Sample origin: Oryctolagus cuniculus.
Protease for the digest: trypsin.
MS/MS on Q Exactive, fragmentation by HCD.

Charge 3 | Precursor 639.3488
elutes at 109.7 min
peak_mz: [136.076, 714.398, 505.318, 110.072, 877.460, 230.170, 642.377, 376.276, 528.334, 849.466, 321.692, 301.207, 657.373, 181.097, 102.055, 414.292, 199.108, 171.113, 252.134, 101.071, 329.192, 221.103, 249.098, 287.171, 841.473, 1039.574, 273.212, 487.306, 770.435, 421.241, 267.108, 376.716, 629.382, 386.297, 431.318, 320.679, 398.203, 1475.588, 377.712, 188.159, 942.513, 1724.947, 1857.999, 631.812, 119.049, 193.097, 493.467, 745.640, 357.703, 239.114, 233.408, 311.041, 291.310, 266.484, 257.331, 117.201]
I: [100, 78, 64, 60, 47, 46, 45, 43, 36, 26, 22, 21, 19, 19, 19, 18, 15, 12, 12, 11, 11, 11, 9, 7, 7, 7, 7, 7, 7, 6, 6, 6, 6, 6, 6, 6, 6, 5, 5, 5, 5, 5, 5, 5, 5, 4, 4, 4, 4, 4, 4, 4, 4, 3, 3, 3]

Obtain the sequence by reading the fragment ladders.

A neutral mass of 1915.025 Da follows from the precursor at m/z 639.3488 with charge 3+.

y ions in order from the C-terminus, measured from water plus a proton (19.018):
y1 376.276: +357.258 = K(+229.16)
y2 505.318: +129.042 = E
y3 642.377: +137.059 = H
y4 770.435: +128.058 = Q
y5 841.473: +71.038 = A
y6 942.513: +101.040 = T
y7 1039.574: +97.061 = P
What is left from the last y ion to MH+: 876.46 = an unread stretch

Reading the b ions from the N-terminus, with a proton (1.007) as the start:
b1 301.207: +300.200 = A with the terminal +229.16
b2 414.292: +113.085 = L/I
b3 528.334: +114.042 = N
b4 657.373: +129.039 = E
b5 714.398: +57.025 = G
b6 877.460: +163.062 = Y

The matched peptide is [TMT6plex]-ALNEGYPTAQHEK[TMT6plex], calculated mass 1915.021 Da. Caveat: nothing in these steps tells L from I.

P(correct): 99%
Assignments: 101.071 = imm. Q, 102.055 = imm. E, 110.072 = imm. H, 136.076 = imm. Y, 171.113 = PT-CO internal, 181.097 = PT-H2O internal, 199.108 = PT internal, 230.170 = tag ion, 239.114 = HE-CO internal, 249.098 = HE-H2O internal, 267.108 = HE internal, 273.212 = a1, 301.207 = b1, 321.692 = y3 2+, 376.276 = y1, 376.716 = y4-H2O 2+, 386.297 = a2, 398.203 = PTAQ internal, 414.292 = b2, 421.241 = y5 2+, 487.306 = y2-H2O, 505.318 = y2, 528.334 = b3, 629.382 = a4, 642.377 = y3, 657.373 = b4, 714.398 = b5, 770.435 = y4, 841.473 = y5, 849.466 = a6, 877.460 = b6, 942.513 = y6, 1039.574 = y7